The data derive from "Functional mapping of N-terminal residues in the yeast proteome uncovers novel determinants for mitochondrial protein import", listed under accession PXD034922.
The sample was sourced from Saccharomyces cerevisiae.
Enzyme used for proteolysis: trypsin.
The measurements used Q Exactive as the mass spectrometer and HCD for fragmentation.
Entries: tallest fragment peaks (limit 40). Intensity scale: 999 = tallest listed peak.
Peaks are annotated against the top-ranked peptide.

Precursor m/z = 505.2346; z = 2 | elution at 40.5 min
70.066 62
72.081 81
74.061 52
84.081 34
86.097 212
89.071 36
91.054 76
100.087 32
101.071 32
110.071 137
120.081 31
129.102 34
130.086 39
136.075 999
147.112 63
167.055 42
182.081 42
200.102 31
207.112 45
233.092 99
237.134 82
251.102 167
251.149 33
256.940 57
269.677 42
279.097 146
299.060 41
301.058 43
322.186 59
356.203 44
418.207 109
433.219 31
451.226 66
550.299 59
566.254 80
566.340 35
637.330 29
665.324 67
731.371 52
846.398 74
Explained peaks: 136.075 = immonium Y, 86.097 = immonium L/I, 251.102 = a2, 279.097 = b2, 110.071 = immonium H, 418.207 = y3, 237.134 = internal-HV, 72.081 = immonium V, 846.398 = y7, 451.226 = internal-EALH, 322.186 = internal-ALH, 731.371 = y6, 182.081 = y1, 251.149 = internal-LH
Candidates, best first: {"YDEALHVY": 0.95}
Mods: none; Calculated mass: 1008.4553 Da; Intensity explained: 65%; Backbone bonds with an ion: 4 of 7; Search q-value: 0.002; Protein: N-terminal acetyltransferase B complex subunit MDM20 (MDM20, Q12387); Taxon: Saccharomyces cerevisiae; Observed mass: 1008.455 Da; Cleavage: one end was not made by the enzyme; Order taken from the database: E3-L5, H6-V7